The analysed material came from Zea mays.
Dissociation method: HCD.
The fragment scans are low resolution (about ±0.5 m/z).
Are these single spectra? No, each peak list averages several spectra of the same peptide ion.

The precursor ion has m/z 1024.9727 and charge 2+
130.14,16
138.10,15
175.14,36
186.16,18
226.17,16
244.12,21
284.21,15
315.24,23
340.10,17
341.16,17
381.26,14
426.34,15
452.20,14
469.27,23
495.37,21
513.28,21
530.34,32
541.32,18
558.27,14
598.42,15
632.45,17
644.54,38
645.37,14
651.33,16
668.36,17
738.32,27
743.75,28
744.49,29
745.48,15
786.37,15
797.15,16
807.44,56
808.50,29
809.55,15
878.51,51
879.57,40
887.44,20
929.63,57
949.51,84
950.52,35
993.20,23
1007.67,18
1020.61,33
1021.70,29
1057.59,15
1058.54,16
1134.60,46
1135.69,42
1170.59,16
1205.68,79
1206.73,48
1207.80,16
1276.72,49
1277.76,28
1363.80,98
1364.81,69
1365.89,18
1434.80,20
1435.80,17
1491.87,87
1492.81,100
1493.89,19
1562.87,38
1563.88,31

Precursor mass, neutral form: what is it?
The expression (m/z − 1.00728) × 2 evaluates to 2047.931 Da.

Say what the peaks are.
y1: 175.14
y5: 530.34
y6: 644.54
y7: 807.44
y8: 878.51
y9: 949.51
y10: 1020.61
y11: 1134.60
y12: 1205.68
y13: 1276.72
y14: 1363.80
y15: 1434.80
y16: 1491.87
y17: 1562.87
b3: 244.12
b6: 558.27
y5-17: 513.28
b3-18: 226.17
b4-18: 340.10
b4-17: 341.16
b5-18: 469.27
b6-17: 541.32
b7-17: 598.42
b8-18: 668.36
a11: 887.44
y6 13C: 645.37
y7 13C: 808.50
y9 13C: 950.52
y11 13C: 1135.69
y12 13C: 1206.73
y13 13C: 1277.76
y14 13C: 1364.81
y15 13C: 1435.80
y16 13C: 1492.81
y17 13C: 1563.88

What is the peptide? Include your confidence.
GDANEAGASAANAAAYNGNLAR, probability 0.99

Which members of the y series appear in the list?
y1, y5, y6, y7, y8, y9, y10, y11, y12, y13, y14, y15, y16 and y17.

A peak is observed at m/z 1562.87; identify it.
At m/z 1562.87 the ion is y17, which denotes the last 17 residues (AGASAANAAAYNGNLAR), charge 1+.